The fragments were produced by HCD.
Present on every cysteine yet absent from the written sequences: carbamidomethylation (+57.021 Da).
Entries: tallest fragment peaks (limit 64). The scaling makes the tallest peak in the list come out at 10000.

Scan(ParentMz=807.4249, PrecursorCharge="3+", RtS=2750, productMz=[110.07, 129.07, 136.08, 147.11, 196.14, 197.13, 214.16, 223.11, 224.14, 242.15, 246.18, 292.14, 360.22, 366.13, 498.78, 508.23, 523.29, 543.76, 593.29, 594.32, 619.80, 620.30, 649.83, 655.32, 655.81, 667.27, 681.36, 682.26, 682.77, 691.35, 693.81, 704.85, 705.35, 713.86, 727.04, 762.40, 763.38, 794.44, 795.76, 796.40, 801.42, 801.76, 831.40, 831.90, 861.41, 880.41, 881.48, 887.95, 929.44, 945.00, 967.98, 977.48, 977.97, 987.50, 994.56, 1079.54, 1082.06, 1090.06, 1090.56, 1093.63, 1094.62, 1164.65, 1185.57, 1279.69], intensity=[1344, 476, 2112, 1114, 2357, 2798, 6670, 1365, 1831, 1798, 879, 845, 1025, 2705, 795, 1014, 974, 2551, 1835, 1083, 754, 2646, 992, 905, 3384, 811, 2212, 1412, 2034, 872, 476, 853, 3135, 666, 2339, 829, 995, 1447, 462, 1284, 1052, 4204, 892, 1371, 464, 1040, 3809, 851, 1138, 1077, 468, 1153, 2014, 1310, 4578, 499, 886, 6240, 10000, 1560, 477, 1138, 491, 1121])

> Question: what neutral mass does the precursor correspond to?
2419.253 Da [(m/z − 1.00728) × 3].

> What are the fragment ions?
ion	m/z
Imm-H	110.07
Imm-Y	136.08
y1	147.11
a2	214.16
b2-H2O	224.14
b2	242.15
y2	246.18
int. PGH	292.14
y3	360.22
y4	523.29
b11-H2O++	619.80
b11-NH3++	620.30
b12-H2O++	655.32
b12-NH3++	655.81
y6	681.36
b13-H2O++	704.85
b13-NH3++	705.35
b13++	713.86
y20+++	727.04
y7	794.44
parent-H2O+++	801.42
parent-NH3+++	801.76
y8	881.48
y16++	887.95
b9-NH3	987.50
y9	994.56
b20-NH3++	1079.54
y20++	1090.06
y20++ isotope	1090.56
y10	1093.63
y12	1279.69

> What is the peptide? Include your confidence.
QLPGHLTQEHDAVLSLSAYNVK [0.99]